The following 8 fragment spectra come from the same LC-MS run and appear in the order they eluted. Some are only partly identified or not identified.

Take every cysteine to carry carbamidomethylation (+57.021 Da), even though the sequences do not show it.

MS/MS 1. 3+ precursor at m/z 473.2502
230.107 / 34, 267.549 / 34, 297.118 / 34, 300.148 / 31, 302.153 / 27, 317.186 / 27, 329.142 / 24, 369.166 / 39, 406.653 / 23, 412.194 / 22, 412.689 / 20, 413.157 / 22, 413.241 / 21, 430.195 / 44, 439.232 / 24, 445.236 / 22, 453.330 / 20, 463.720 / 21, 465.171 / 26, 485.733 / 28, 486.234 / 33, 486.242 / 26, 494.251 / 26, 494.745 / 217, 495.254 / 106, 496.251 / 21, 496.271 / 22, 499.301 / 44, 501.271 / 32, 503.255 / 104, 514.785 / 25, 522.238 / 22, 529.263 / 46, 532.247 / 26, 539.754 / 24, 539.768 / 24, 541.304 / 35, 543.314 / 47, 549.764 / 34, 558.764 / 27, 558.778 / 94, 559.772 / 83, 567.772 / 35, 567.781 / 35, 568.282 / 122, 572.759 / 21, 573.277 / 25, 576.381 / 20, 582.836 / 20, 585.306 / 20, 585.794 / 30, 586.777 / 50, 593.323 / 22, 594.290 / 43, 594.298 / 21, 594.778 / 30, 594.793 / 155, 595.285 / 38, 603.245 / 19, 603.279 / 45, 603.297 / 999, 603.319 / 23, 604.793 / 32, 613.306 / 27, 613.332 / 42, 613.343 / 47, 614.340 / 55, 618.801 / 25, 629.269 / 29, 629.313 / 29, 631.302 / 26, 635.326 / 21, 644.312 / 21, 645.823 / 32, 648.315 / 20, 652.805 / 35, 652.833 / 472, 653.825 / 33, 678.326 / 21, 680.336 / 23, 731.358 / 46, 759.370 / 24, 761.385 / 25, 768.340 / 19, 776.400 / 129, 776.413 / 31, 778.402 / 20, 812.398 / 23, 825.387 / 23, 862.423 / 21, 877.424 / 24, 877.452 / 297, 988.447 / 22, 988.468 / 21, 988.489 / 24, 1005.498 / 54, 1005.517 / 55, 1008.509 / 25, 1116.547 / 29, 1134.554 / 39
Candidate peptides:
1) IVAEQTYNSHKK (prob. 0.99)
Peak assignments: 603.297 -> y10++; 652.833 -> y11++; 877.452 -> y7+; 494.745 -> y8-NH3++; 594.793 -> y10-NH3++; 776.400 -> y6+; 503.255 -> y8++; 558.778 -> y9-H2O++; 1005.517 -> y8+; 613.343 -> y5+; 499.301 -> y4+; 430.195 -> int(AEQT); 594.290 -> y10-H2O++; 1134.554 -> y9+; 567.781 -> y9++; 541.304 -> b5+; 1116.547 -> y9-H2O+; 494.251 -> y8-H2O++; 759.370 -> y6-NH3+; 439.232 -> y7++; 988.489 -> y8-NH3+; 644.312 -> y11-NH3++; 413.241 -> b4+; 988.468 -> b9-H2O+

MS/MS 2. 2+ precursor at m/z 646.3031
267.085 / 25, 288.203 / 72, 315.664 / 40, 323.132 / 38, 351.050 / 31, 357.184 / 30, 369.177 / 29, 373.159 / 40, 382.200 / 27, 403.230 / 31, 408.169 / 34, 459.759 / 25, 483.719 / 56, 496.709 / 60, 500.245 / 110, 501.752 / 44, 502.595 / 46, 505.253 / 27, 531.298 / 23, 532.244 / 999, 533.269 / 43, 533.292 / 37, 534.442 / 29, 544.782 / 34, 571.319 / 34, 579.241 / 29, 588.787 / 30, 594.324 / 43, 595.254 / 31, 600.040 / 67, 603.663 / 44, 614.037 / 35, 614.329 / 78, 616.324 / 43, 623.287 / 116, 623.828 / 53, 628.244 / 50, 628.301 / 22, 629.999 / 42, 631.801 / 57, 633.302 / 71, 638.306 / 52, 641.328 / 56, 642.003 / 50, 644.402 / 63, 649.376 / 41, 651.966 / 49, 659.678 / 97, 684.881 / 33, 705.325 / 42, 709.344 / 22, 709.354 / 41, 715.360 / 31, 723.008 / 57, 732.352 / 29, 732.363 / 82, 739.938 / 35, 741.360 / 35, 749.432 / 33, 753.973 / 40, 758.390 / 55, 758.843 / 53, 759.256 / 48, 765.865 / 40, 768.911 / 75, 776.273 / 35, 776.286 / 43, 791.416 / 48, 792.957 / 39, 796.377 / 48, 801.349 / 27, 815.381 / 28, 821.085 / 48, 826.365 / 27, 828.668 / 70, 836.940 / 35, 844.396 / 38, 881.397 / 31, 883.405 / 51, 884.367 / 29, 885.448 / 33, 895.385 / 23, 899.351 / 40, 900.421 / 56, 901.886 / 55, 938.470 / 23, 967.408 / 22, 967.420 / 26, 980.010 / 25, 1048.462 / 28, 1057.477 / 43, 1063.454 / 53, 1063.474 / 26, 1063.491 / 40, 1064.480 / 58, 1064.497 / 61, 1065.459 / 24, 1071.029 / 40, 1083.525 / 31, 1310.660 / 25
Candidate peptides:
1) DIPSM(+15.99)SNQDIR (prob. 0.99)
Peak assignments: 532.244 -> y9++; 500.245 -> y9-CH4SO++; 732.363 -> y6+; 288.203 -> y2+; 483.719 -> y8++; 1063.491 -> y9+; 403.230 -> y3+; 588.787 -> y10++; 628.301 -> y5-NH3+

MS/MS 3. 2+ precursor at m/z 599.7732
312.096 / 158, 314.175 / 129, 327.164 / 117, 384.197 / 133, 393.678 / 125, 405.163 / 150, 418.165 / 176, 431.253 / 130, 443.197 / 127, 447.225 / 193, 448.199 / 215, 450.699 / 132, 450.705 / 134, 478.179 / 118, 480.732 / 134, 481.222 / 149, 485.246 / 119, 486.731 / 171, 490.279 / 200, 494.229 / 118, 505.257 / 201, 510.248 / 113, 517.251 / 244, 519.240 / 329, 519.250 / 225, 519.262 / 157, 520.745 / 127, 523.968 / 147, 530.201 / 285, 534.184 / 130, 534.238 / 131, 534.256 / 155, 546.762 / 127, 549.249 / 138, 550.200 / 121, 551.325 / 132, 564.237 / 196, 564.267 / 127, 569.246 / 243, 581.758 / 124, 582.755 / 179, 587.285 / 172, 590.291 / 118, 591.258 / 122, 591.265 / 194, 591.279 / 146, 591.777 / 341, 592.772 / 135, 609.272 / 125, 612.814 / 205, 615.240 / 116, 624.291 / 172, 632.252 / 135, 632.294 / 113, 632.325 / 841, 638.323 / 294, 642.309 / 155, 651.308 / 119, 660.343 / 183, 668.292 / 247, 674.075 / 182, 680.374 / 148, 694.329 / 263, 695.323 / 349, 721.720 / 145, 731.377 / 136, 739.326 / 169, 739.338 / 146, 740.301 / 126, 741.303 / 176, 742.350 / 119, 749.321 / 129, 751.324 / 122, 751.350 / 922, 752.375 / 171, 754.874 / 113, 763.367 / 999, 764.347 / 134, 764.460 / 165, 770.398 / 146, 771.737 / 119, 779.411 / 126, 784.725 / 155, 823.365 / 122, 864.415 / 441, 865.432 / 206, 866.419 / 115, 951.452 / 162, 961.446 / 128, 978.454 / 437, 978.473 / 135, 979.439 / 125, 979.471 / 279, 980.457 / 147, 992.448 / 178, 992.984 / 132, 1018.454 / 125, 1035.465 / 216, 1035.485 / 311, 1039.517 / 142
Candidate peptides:
1) YGNTMLAEDGK (prob. 0.99)
Peak assignments: 763.367 -> y7+; 751.350 -> b7+; 632.325 -> y6+; 864.415 -> y8+; 978.454 -> y9+; 519.240 -> y5+; 1035.485 -> y10+; 448.199 -> y4+; 418.165 -> b4-H2O+; 481.222 -> y9-NH3++; 480.732 -> y9-H2O++; 961.446 -> y9-NH3+; 1018.454 -> y10-NH3+; 591.258 -> prec-NH3++; 550.200 -> b5-NH3+

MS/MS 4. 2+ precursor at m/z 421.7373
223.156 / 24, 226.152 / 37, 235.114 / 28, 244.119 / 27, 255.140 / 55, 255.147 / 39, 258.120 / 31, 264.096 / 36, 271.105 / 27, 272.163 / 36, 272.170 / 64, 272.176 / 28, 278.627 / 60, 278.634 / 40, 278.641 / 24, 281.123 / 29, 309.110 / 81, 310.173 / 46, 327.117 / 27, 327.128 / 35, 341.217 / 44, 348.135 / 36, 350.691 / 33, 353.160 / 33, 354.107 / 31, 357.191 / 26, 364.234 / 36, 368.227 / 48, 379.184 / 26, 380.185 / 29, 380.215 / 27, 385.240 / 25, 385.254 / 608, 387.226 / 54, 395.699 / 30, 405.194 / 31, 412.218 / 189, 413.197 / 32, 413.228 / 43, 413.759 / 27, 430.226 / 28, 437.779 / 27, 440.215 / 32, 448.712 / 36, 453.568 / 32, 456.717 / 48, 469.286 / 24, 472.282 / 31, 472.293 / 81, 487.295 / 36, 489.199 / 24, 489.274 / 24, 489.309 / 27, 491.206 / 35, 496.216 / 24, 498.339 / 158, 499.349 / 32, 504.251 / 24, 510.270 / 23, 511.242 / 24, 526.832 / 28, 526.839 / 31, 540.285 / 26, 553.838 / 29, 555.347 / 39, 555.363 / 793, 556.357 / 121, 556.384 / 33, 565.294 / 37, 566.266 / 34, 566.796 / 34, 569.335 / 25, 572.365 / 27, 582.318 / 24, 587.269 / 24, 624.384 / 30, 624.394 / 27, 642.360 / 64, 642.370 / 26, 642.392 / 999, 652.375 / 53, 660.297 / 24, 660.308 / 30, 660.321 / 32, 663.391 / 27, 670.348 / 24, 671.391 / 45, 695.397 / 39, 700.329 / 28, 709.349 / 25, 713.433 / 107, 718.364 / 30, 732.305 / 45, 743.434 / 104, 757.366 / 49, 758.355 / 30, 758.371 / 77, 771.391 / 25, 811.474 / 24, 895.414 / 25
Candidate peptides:
1) EASGIIPR (prob. 0.99)
Peak assignments: 642.392 -> y6+; 555.363 -> y5+; 385.254 -> y3+; 498.339 -> y4+; 713.433 -> y7+; 272.170 -> y2+; 368.227 -> y3-NH3+; 413.228 -> prec-NH3++; 255.147 -> y2-NH3+; 327.128 -> b4-H2O+; 440.215 -> b5-H2O+; 624.384 -> y6-H2O+

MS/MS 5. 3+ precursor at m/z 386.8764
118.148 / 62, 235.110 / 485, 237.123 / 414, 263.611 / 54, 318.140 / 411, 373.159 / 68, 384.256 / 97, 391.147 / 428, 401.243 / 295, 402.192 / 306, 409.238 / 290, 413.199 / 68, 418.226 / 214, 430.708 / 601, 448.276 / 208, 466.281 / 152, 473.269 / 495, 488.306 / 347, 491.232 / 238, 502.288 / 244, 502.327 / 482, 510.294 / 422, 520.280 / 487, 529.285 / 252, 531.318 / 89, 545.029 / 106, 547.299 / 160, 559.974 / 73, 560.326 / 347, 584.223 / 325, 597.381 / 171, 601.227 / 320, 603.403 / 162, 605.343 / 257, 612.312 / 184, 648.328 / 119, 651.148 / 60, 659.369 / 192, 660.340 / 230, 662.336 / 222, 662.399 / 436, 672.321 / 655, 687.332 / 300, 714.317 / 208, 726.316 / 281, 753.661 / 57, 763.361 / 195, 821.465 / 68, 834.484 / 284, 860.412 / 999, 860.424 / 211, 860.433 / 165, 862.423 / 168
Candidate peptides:
1) LGKPDCIDLK (prob. 0.90)
Peak assignments: 430.708 -> y7++; 488.306 -> y4+; 860.424 -> y7+; 763.361 -> y6+; 648.328 -> y5+

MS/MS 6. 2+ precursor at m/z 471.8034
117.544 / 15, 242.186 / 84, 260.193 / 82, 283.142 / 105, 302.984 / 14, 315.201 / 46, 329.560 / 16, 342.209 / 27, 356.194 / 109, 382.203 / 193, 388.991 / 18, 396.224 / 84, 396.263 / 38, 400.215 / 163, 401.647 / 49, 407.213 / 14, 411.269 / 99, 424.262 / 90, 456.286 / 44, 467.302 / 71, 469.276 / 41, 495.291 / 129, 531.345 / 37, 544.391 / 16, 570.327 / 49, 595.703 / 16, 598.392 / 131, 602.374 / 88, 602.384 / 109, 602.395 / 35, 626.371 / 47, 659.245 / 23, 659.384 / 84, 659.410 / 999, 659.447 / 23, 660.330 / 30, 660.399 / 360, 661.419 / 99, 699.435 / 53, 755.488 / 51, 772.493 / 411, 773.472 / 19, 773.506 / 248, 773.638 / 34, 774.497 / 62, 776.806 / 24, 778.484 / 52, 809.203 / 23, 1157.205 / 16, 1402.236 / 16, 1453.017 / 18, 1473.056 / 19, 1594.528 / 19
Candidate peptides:
1) GIIGAATVLK (prob. 0.98)
Peak assignments: 659.410 -> y7+; 772.493 -> y8+; 602.384 -> y6+; 242.186 -> y2-H2O+; 260.193 -> y2+; 778.484 -> b9-H2O+; 531.345 -> y5+

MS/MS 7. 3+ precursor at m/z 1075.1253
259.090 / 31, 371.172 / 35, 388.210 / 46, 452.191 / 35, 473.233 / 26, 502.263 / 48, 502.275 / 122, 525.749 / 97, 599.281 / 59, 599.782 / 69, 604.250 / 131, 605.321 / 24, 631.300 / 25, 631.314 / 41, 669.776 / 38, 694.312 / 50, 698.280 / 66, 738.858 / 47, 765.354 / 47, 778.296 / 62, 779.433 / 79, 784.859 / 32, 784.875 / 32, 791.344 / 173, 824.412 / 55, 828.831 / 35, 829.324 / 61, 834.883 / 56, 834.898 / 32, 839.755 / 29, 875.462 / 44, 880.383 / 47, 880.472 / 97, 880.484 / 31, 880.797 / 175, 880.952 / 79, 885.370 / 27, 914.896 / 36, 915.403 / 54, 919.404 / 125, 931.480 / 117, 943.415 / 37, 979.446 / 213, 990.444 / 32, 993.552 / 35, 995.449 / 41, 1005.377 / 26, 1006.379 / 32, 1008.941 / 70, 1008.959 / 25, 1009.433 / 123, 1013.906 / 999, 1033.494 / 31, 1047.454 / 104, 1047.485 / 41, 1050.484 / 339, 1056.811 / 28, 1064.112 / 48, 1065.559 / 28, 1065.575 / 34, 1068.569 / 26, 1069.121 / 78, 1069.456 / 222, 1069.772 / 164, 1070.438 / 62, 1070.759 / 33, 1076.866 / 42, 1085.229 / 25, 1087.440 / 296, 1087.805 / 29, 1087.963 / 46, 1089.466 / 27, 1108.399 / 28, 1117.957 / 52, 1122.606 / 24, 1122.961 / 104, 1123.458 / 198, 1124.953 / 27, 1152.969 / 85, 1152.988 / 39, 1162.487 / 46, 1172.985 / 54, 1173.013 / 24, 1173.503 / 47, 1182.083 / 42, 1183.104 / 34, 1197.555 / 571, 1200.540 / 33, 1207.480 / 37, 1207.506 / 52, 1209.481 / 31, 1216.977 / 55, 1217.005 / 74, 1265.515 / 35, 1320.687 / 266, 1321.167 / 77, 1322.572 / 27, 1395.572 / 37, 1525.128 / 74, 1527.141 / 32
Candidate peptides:
1) EHGQEIADVAFPCITCGMCGAQCENNVR (prob. 0.99)
Peak assignments: 1013.906 -> y17++; 1197.555 -> b11+; 1050.484 -> b10+; 1087.440 -> y18++; 1069.456 -> prec-NH3+++; 979.446 -> b9+; 1123.458 -> y19++ isotope; 791.344 -> y6+; 604.250 -> y10++; 919.404 -> y7+; 502.275 -> y4+; 1047.454 -> y9+; 1122.961 -> y19++; 525.749 -> b10++; 1069.121 -> prec-H2O+++; 1525.128 -> b27++; 1217.005 -> b22++; 1008.941 -> b18++; 599.782 -> b11++ isotope; 698.280 -> y12++; 778.296 -> y13++; 599.281 -> b11++; 834.883 -> b15++; 915.403 -> b16++ isotope; 1207.506 -> y10+; 694.312 -> b6+; 765.354 -> b7+; 880.383 -> b8+; 631.314 -> y5+; 1152.988 -> b21++; 669.776 -> y11++; 943.415 -> b17++; 1395.572 -> y12+; 914.896 -> b16++; 1265.515 -> y22++; 452.191 -> b4+; 828.831 -> y14++; 990.444 -> y8+; 885.370 -> y15++; 1005.377 -> y17-NH3++

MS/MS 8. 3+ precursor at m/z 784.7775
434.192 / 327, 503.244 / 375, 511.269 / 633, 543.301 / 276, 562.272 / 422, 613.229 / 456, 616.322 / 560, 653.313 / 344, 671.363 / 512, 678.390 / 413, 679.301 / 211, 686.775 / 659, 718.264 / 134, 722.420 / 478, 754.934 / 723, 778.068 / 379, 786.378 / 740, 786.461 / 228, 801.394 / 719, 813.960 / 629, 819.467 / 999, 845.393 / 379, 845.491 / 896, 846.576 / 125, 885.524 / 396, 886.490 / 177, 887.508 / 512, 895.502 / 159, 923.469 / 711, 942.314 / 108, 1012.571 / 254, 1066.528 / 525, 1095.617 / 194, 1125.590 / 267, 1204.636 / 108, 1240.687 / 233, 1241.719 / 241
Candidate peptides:
1) RIYDALLPLGQNLVAVIPGDSK (prob. 0.60)
Peak assignments: 819.467 -> b15++; 845.491 -> b7+; 616.322 -> y6+; 503.244 -> y5+; 1240.687 -> b11+; 1095.617 -> b10-NH3+

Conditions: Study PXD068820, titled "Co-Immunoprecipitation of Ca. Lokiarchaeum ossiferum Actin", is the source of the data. Biological source: Candidatus Lokiarchaeum ossiferum. Sample conditions: material: formaldehyde-crosslinked cell lysate; treatment: anti-Lokiactin antibody pull-down; extract: immunoprecipitation, on-bead digest. Proteins were cut into peptides with trypsin. MS/MS acquired on timsTOF HT.